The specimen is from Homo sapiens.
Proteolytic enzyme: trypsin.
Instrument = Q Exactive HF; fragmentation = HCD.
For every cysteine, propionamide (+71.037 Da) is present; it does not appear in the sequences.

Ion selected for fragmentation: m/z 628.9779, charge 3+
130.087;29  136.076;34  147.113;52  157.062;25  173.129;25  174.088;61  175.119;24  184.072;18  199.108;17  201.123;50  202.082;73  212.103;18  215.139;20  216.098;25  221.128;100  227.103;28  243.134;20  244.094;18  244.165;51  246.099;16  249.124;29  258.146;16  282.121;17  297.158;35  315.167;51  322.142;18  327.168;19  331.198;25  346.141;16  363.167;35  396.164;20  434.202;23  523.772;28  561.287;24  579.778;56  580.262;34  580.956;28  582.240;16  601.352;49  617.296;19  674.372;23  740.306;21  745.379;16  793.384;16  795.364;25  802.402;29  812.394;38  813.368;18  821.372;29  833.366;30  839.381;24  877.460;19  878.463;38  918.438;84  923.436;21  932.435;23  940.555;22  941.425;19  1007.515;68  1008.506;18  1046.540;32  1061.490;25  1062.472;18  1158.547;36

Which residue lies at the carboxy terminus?
Lysine, written K.

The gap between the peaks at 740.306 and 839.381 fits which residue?
The distance between the peaks is 99.075, which fits the residue mass of valine (V), 99.068.

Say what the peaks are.
147.113 -> y_1, 244.165 -> y_2, 331.198 -> y_3, 561.287 -> y_5, 674.372 -> y_6, 918.438 -> y_8, 1046.540 -> y_9, 523.772 -> y_9++, 745.379 -> y_13++, 802.402 -> y_14++, 580.956 -> y_15+++, 282.121 -> b_3, 396.164 -> b_4, 582.240 -> b_5, 740.306 -> b_7, 839.381 -> b_8, 821.372 -> b_15++, 130.087 -> y_1-NH3, 258.146 -> GTV internal

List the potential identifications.
GSHNWGTVKDELTESPK [almost certain, 99%]